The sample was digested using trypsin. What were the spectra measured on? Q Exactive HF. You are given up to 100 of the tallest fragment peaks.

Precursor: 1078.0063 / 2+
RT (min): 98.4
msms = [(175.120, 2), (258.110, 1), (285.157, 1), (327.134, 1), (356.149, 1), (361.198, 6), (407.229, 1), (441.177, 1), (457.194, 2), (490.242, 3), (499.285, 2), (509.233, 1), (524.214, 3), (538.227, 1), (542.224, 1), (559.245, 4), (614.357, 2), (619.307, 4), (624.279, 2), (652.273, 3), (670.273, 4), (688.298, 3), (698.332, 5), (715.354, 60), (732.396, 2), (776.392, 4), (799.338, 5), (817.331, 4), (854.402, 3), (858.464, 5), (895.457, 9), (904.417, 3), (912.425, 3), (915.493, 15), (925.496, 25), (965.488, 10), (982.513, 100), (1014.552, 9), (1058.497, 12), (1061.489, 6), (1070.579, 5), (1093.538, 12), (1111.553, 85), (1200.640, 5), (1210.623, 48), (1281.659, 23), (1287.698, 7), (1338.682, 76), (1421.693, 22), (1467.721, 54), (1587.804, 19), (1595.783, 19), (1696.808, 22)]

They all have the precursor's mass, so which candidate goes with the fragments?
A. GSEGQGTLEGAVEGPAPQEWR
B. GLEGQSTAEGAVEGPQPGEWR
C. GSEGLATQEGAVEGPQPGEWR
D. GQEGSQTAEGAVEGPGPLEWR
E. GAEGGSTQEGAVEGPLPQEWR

E.

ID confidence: 99%
Explained peaks:
- y1, 175.120
- y2, 361.198
- y3, 490.242
- y5, 715.354
- y7, 925.496
- y8, 982.513
- y9, 1111.553
- y10, 1210.623
- y11, 1281.659
- y12, 1338.682
- y13, 1467.721
- y14, 1595.783
- b3, 258.110
- b9, 817.331
- y5-NH3, 698.332
- y8-NH3, 965.488
- y9-H2O, 1093.538
- y17-NH3^2, 912.425
- b6-H2O, 441.177
- b7-H2O, 542.224
- b8-H2O, 670.273